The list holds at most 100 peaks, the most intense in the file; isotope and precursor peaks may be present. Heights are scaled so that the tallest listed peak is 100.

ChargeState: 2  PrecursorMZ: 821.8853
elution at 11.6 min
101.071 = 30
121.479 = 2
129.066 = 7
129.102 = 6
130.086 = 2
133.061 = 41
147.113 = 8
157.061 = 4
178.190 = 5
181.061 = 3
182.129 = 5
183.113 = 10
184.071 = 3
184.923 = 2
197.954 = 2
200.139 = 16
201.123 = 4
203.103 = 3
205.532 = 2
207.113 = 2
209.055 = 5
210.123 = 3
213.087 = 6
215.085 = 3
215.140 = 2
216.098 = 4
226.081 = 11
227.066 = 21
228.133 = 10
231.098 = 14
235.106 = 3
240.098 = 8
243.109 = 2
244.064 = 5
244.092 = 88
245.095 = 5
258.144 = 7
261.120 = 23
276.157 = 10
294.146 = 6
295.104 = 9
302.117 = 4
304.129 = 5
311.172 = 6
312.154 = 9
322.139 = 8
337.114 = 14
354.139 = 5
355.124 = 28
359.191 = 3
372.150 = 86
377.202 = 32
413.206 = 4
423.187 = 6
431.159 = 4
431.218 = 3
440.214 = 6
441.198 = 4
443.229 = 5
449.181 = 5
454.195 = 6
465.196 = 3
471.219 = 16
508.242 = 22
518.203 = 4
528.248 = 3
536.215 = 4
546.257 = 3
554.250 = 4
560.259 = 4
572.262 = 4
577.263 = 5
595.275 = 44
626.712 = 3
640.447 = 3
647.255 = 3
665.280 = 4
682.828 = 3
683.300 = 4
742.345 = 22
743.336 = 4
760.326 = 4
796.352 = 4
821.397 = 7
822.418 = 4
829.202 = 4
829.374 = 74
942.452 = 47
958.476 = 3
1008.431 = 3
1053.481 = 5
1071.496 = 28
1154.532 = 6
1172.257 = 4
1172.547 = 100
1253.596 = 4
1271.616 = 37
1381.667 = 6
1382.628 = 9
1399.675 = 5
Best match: DQQVTEISFSMTEK
Estimated probability: 55%
Also possible: DQQVTELSFSMTEK (prob. 40%)
The sequence fits with Ile and with Leu.
Observed mass: 1641.756 Da
Peak annotations for the leading candidate:
147.113  y1
276.157  y2
377.202  y3
508.242  y4
595.275  y5
742.345  y6
829.374  y7
942.452  y8
1071.496  y9
1172.547  y10
1271.616  y11
1399.675  y12
244.092  b2
372.150  b3
471.219  b4
572.262  b5
129.102  y1-18
130.086  y1-17
258.144  y2-18
359.191  y3-18
577.263  y5-18
1053.481  y9-18
1154.532  y10-18
1253.596  y11-18
1381.667  y12-18
226.081  b2-18
227.066  b2-17
354.139  b3-18
355.124  b3-17
454.195  b4-17
554.250  b5-18
683.300  b6-18
216.098  a2
183.113  internal VT-18
200.139  internal QV-28
201.123  internal VT
203.103  internal TE-28
207.113  internal SF-28
213.087  internal TE-18
228.133  internal QV
231.098  internal TE
235.106  internal SF
304.129  internal SFS-18
322.139  internal SFS
101.071  imm Q
245.095  b2 isotope

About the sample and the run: Enzyme: trypsin. Instrument = Orbitrap Fusion Lumos.